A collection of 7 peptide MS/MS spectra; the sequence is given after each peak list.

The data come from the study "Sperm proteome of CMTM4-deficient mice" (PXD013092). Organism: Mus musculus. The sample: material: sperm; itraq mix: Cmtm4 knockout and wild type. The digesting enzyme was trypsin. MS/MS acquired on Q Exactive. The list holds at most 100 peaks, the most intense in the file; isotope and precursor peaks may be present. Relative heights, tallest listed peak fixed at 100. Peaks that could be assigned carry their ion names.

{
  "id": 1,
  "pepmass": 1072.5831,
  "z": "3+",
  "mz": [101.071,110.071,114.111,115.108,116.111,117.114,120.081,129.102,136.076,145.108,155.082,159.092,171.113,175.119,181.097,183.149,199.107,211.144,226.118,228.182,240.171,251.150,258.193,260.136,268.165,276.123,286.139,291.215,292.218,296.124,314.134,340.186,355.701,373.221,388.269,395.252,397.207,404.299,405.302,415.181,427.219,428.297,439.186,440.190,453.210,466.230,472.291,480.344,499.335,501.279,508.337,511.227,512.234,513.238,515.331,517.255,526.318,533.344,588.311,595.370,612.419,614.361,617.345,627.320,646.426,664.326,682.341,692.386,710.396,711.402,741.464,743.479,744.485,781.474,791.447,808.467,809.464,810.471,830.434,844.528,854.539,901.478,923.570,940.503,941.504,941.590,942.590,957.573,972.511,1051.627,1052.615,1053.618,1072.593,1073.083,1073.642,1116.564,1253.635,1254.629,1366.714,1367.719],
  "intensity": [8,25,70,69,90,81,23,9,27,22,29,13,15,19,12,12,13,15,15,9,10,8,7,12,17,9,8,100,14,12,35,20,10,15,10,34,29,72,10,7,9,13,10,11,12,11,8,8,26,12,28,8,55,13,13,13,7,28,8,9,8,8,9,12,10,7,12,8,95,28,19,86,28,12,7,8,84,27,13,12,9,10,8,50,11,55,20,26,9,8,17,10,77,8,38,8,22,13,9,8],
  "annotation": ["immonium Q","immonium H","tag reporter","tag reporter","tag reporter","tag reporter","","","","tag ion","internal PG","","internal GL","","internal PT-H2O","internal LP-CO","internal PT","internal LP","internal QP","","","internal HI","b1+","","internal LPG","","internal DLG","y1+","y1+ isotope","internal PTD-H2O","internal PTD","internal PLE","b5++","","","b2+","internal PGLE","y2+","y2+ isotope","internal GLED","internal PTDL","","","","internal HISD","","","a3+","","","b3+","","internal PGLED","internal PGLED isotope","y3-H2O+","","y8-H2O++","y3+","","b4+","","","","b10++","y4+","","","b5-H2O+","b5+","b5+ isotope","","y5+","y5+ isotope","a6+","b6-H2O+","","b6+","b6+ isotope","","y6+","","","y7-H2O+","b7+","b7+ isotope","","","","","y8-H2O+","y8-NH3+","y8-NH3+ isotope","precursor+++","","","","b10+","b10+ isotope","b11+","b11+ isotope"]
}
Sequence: [iTRAQ4plex]-IHISDVMPTDLPGLEDLGVQPTPLELK[iTRAQ4plex]
Reliability: 0.99

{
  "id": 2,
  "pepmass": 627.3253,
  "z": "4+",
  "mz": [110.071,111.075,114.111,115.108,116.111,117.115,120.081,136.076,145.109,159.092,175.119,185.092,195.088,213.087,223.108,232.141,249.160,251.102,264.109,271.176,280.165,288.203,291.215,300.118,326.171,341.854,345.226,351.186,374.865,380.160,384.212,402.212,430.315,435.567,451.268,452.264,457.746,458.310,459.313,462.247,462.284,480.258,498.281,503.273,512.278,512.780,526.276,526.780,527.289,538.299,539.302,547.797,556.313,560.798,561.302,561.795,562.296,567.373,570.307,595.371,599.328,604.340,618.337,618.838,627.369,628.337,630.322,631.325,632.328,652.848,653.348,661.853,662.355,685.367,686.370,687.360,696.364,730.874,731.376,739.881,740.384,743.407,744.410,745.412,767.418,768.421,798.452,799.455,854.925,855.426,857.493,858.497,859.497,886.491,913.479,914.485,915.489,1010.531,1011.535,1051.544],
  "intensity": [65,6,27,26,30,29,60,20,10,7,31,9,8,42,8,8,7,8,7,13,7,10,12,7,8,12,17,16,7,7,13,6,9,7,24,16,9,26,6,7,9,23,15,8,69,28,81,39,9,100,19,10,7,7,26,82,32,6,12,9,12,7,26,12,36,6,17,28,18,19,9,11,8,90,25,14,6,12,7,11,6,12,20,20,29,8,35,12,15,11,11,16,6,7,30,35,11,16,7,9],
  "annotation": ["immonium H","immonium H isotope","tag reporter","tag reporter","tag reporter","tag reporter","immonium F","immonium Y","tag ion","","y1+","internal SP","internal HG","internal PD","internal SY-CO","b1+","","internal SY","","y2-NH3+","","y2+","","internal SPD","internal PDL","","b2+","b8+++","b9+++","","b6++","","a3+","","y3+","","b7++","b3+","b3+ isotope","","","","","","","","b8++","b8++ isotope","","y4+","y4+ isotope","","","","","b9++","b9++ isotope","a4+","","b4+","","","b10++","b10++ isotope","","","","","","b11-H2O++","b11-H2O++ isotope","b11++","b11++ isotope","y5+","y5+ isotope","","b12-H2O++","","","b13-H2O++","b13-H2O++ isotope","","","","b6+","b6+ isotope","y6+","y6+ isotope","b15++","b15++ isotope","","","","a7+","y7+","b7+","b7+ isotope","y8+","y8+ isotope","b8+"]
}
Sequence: [iTRAQ4plex]-SLLHGDFHALSSSPDLFSYIR
Reliability: 0.99

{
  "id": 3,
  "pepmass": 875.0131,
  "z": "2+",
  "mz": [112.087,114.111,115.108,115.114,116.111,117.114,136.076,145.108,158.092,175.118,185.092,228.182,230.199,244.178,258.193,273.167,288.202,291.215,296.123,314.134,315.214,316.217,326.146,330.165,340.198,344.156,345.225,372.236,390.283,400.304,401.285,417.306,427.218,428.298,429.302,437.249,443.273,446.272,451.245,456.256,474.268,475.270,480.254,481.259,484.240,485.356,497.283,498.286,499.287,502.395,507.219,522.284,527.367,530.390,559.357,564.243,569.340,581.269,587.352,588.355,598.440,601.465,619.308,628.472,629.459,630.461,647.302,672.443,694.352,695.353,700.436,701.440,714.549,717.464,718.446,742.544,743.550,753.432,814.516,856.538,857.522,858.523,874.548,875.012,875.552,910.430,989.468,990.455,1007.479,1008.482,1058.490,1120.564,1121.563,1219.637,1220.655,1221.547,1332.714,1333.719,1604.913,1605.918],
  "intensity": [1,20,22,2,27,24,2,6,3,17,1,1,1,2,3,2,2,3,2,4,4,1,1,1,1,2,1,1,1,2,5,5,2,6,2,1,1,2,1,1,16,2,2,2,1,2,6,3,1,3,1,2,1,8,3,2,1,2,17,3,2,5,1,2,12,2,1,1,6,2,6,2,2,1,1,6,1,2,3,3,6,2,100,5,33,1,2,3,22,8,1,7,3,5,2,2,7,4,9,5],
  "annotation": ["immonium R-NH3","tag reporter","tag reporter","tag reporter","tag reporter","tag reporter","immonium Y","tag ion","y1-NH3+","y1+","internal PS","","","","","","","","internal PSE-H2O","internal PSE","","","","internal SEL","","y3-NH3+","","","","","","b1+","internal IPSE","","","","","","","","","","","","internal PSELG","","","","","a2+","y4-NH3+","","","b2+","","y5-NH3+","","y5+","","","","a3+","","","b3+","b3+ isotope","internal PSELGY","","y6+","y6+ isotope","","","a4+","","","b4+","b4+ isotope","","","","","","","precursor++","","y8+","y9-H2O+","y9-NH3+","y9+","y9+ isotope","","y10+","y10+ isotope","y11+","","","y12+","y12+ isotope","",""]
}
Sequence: [iTRAQ4plex]-K[iTRAQ4plex]LVIPSELGYGER
Reliability: 0.99

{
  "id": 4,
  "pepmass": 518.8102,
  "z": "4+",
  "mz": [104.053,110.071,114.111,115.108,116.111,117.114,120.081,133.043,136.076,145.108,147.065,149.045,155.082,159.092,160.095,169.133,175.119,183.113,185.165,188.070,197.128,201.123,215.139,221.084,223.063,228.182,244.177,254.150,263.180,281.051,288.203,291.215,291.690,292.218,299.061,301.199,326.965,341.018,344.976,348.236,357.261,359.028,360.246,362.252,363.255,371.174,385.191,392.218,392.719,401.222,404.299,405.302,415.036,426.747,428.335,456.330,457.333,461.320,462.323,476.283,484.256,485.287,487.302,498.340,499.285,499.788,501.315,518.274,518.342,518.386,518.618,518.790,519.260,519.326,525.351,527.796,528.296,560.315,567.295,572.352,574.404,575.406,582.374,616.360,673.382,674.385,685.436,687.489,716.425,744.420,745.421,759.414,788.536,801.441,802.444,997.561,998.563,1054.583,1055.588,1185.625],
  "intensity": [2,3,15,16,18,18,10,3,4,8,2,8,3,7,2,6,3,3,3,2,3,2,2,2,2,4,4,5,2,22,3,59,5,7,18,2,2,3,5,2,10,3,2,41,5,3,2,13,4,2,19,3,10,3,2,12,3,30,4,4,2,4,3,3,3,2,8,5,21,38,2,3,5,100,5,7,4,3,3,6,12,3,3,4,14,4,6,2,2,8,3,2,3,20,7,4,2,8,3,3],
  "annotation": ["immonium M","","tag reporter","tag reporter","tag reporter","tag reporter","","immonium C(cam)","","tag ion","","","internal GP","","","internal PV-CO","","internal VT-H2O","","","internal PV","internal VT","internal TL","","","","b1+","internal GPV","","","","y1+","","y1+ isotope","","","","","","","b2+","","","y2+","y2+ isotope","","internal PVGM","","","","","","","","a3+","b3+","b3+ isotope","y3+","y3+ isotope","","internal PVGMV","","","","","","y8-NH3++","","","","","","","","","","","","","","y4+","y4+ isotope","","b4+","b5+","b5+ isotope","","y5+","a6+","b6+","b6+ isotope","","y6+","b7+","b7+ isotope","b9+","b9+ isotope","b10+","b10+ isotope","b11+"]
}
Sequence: [iTRAQ4plex]-VLVC[Carbamidomethyl]GAGPVGMVTLLVAK[iTRAQ4plex]
Reliability: 0.99

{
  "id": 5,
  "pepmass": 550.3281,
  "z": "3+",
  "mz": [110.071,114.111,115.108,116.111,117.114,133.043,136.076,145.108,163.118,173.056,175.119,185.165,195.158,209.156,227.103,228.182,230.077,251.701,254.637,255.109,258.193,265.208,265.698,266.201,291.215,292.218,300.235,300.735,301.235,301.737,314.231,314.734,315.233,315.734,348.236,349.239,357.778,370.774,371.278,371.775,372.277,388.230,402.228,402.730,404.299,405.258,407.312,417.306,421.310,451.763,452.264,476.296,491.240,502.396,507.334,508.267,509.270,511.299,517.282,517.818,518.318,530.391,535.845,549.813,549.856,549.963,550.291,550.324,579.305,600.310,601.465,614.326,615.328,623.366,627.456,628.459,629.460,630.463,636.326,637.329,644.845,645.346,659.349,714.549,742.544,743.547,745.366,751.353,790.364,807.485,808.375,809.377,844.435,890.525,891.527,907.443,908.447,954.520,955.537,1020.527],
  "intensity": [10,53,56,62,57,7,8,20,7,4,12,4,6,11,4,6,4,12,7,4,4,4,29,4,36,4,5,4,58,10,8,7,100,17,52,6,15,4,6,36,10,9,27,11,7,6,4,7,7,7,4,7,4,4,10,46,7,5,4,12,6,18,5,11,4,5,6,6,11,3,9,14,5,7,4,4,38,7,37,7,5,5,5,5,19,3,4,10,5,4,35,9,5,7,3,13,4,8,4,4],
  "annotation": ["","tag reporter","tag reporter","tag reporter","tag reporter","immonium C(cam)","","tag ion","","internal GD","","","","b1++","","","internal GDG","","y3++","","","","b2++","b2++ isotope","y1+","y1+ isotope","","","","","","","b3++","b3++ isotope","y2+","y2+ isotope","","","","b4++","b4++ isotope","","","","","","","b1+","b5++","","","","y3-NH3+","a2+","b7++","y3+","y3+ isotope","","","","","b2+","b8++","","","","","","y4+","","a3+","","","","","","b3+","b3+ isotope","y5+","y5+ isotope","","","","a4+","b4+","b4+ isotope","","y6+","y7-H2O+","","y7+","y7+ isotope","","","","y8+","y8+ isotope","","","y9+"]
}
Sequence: [iTRAQ4plex]-K[iTRAQ4plex]LVIVGDGAC[Carbamidomethyl]GK[iTRAQ4plex]
Reliability: 0.99

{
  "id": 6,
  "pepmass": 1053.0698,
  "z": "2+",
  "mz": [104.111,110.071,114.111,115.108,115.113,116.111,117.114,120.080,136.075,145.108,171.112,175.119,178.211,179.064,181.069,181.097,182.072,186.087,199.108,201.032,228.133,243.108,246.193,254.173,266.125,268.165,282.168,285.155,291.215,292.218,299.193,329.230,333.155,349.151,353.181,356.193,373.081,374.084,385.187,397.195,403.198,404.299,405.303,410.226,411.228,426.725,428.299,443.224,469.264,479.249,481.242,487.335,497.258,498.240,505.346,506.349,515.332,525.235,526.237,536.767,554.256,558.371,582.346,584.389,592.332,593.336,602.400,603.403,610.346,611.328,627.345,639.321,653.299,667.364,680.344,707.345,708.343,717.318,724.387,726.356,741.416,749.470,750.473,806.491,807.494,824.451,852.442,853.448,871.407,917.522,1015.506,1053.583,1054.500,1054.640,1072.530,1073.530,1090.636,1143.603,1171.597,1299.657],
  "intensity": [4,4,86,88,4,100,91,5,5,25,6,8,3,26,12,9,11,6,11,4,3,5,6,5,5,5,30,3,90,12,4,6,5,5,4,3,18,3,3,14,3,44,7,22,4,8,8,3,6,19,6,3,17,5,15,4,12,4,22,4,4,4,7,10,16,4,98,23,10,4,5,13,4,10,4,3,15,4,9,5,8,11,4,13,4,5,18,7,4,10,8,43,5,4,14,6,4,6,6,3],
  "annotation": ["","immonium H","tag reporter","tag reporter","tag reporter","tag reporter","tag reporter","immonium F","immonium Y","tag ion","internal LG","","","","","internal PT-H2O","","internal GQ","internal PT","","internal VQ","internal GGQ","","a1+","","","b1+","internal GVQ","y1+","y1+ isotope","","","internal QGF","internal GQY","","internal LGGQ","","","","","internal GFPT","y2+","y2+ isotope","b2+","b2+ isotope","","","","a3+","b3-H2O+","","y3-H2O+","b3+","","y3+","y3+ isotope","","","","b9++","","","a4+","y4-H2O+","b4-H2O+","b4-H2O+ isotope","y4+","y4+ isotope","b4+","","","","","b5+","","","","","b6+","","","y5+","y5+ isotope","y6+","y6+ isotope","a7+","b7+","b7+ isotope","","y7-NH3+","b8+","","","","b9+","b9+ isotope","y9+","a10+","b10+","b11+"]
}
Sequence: [iTRAQ4plex]-HQSLGGQYGVQGFPTIK[iTRAQ4plex]
Reliability: 0.99

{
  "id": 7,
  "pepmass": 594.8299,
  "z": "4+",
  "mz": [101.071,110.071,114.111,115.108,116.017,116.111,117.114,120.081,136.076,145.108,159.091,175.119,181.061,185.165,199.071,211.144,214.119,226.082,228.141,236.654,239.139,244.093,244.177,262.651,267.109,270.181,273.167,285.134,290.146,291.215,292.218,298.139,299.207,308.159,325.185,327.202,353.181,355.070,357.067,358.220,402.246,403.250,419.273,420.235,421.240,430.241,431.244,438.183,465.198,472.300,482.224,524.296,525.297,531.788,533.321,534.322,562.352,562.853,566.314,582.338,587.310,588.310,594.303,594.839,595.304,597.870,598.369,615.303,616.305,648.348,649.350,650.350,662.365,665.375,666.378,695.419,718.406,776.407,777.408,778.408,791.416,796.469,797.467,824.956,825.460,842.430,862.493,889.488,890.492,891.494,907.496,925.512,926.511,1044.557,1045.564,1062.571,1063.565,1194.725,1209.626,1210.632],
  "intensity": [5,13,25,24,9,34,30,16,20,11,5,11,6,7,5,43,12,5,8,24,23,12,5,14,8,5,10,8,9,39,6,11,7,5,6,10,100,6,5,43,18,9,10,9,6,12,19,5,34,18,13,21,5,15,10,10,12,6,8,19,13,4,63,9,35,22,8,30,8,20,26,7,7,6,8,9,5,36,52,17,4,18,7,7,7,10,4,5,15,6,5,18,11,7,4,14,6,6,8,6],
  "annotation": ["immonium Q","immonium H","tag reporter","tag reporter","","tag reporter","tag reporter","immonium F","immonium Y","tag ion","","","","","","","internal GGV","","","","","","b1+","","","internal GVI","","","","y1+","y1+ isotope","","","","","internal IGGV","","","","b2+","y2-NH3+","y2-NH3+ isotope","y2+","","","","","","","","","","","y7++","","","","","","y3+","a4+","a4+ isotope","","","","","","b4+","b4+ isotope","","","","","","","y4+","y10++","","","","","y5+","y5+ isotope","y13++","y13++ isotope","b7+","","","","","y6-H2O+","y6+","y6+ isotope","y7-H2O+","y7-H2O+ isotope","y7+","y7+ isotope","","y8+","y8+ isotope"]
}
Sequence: [iTRAQ4plex]-VNPC[Carbamidomethyl]IGGVILFHETLYQK[iTRAQ4plex]
Reliability: 0.99